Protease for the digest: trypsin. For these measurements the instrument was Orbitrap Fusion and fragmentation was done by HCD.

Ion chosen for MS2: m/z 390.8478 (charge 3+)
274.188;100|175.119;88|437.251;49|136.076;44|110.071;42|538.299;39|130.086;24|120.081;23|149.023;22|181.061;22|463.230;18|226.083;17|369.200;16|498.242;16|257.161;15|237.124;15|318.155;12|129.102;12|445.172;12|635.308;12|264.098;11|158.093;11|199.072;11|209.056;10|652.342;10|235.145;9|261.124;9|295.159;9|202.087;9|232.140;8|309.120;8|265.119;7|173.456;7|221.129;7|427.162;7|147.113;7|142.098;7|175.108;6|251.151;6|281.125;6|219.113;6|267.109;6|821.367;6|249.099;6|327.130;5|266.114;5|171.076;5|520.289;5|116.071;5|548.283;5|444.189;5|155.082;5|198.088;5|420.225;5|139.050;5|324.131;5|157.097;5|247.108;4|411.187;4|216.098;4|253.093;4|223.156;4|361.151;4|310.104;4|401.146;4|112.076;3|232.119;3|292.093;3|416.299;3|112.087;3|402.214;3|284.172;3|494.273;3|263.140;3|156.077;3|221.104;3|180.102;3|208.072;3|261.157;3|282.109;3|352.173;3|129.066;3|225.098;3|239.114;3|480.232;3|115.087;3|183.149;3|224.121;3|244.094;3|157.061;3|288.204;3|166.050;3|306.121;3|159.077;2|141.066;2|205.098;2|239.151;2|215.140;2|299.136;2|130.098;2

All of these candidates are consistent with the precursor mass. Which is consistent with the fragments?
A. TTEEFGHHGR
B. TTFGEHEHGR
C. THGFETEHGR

Option B: TTFGEHEHGR.

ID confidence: firm
Assignments: imm H 110.071, imm R-NH3 112.087, imm F 120.081, y1-NH3 158.093, a2 175.108, y1 175.119, y2 232.140, int GEH-H2O 306.121, y5^2 318.155, int GEH 324.131, y3-NH3 352.173, y3 369.200, y7^2 411.187, y4-H2O 480.232, y4 498.242, y5 635.308, y7 821.367